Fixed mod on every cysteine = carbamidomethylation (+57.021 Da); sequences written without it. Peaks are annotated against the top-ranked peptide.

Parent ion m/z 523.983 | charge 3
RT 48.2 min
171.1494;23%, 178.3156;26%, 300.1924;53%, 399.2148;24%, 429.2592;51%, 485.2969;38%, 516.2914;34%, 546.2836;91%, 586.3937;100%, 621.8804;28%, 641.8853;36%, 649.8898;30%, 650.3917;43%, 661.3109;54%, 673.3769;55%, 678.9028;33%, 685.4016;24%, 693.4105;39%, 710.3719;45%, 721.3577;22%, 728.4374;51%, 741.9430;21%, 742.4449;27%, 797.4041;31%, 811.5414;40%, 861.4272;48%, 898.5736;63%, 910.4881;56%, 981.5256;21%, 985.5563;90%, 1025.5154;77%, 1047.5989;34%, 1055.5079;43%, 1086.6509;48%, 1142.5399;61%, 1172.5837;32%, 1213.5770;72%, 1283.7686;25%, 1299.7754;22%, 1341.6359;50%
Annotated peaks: 300.1924 -> int. ISV, 485.2969 -> z5, 586.3937 -> c6, 621.8804 -> c12(2+), 649.8898 -> y13(2+), 650.3917 -> c13(2+), 673.3769 -> z7, 678.9028 -> c14(2+), 685.4016 -> z14(2+), 693.4105 -> y14(2+), 728.4374 -> c15(2+), 741.9430 -> z15(2+), 742.4449 -> z15(2+) M+1, 811.5414 -> c8, 898.5736 -> c9, 985.5563 -> z10, 1086.6509 -> c11, 1283.7686 -> z13+H, 1299.7754 -> c13
Possible identities:
#1 AISVVVKPSSTRGGVL | 0.99
Modified residues: none; Elemental formula: C69H124N20O21; Bond coverage: 11 of 15; Protein: Collagen alpha-1(XV) chain (COL15A1, P39059); Location: 92-107; Taxon: Homo sapiens; Observed mass: 1568.927 Da; Residues whose order the peaks leave open: K7-P8, S10-T11

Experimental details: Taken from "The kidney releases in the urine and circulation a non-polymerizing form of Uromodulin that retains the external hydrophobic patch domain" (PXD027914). Sample from Homo sapiens. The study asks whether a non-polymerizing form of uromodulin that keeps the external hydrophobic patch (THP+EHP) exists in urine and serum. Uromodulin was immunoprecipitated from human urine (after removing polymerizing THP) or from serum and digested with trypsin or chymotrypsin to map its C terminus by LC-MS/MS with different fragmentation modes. Sample details: method: Orbitrap Fusion Lumos, chymotrypsin digest, EThcD. The peptides result from digestion with chymotrypsin. The technique used to fragment the peptides was EThcD.